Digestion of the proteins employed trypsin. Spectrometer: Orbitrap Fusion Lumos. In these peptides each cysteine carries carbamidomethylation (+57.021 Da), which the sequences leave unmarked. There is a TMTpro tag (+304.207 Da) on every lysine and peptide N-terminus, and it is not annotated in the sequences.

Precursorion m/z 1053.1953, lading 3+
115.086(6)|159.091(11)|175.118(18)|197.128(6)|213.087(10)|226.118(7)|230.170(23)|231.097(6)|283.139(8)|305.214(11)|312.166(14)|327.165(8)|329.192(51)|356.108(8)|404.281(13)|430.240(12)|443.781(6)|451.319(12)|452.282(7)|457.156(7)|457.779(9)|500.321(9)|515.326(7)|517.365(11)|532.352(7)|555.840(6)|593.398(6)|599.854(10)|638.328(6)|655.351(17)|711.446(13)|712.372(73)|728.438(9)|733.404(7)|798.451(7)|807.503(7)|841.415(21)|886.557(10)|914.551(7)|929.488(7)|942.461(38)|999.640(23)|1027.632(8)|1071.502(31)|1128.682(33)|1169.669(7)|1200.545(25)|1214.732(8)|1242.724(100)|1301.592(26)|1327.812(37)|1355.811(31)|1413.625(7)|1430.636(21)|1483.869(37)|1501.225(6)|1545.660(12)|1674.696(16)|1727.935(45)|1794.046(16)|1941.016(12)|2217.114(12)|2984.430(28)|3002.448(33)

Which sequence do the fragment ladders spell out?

With a charge of 3+, the precursor at m/z 1053.1953 amounts to 3156.564 Da as a neutral molecule.

Stepping through the y ions from the C-terminus, beginning from water plus a proton (19.018):
y1 175.118: +156.100 = R
y3 329.192: +154.074 = possibly G + P (order not shown)
y4 430.240: +101.048 = T
y6 655.351: +225.111 = possibly P + Q (order not shown)
y7 712.372: +57.021 = G
y8 841.415: +129.043 = E
y9 942.461: +101.046 = T
y10 1071.502: +129.041 = E
y11 1200.545: +129.043 = E
y12 1301.592: +101.047 = T
y13 1430.636: +129.044 = E
y14 1545.660: +115.024 = D
y15 1674.696: +129.036 = E
From the last y ion to the whole peptide (MH+): 1482.88 = a gap, not read here

b-ion series, N-terminus onward, starting at 1.007 (a proton):
b2 532.352: +531.345 = possibly A + R, or L/I + N, or Q + V, after taking off the terminal +304.21 (order not shown)
b 914.551: +382.199 = a gap, not read here
b 1027.632: +113.081 = L/I
b 1128.682: +101.050 = T
b 1242.724: +114.042 = N
b 1355.811: +113.087 = L/I
b 1483.869: +128.058 = Q
b 1727.935: +244.066 = possibly D + E (order not shown)

The steps fix <531.345><382.199>LTNLQEDETEETEG<225.111>T<154.074>R, where a mass stands for residues that they leave open. I and L are not distinguished.

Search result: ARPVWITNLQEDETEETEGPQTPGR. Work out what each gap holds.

Gap 531.345 -> (tmtpro)-AR (531.345)
Gap 382.199 -> PVW (382.200)
Gap 225.111 -> PQ (225.111)
Gap 154.074 -> PG (154.074)
Its calculated mass is 3156.565 Da, and the precursor gives 3156.564.

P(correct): 99%
Peak identities: 159.09 imm W, 175.12 y1, 197.13 int. PV, 213.09 int. ET-H2O, 226.12 int. PQ, 231.10 int. ET, 283.14 int. GPQ, 305.21 tag ion, 312.17 y3-NH3, 327.17 int. PQT, 329.19 y3, 430.24 y4, 457.78 b5++, 515.33 b2-NH3, 532.35 b2, 555.84 b7-H2O++, 638.33 y6-NH3, 655.35 y6, 711.45 b4-NH3, 712.37 y7, 798.45 b11-NH3++, 841.42 y8, 886.56 a5, 914.55 b5, 942.46 y9, 999.64 a6, 1027.63 b6, 1071.50 y10, 1128.68 b7, 1200.55 y11, 1214.73 a8, 1242.72 b8, 1301.59 y12, 1327.81 a9, 1355.81 b9, 1430.64 y13, 1483.87 b10, 1545.66 y14, 1674.70 y15, 1727.94 b12